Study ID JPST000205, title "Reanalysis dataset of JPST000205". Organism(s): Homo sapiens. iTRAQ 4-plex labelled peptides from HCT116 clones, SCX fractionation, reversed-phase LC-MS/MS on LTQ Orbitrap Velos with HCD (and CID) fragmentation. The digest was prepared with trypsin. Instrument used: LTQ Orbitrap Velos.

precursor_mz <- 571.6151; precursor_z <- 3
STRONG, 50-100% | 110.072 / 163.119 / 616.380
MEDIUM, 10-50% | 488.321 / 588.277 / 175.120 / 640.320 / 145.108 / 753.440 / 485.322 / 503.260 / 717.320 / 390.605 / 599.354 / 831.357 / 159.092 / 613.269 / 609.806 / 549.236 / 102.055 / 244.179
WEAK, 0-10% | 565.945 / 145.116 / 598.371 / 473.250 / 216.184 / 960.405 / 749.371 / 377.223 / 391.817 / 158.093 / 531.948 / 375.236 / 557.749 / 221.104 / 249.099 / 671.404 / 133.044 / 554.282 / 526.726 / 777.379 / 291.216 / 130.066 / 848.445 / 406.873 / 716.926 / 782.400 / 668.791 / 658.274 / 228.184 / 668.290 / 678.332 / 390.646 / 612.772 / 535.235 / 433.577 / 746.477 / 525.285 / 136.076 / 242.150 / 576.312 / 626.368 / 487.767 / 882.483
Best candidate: (itraq4)-VDNDENEHQLSLR (99%)
Modified residues: an iTRAQ 4-plex tag on the N-terminus; Chemical formula: C67[13C]3H113N22[15N]O27; Precursor error: -0.7 ppm; Intensity explained: 55%; Taxon: Homo sapiens; Order not fixed by the main ion series: D2-N3, S11-L12
Identified fragments: 102.055: Imm-E, 110.072: Imm-H, 158.093: y1-NH3, 175.120: y1, 216.184: a1, 242.150: internal QL, 244.179: b1, 375.236: y3, 377.223: y6^2+, 473.250: b3, 488.321: y4, 549.236: b8^2+, 554.282: y9-H2O^2+, 565.945: parent-NH3^3+, 588.277: b4, 598.371: y5-H2O, 599.354: y5-NH3, 613.269: b9^2+, 616.380: y5, 717.320: b5, 753.440: y6, 831.357: b6, 882.483: y7, 960.405: b7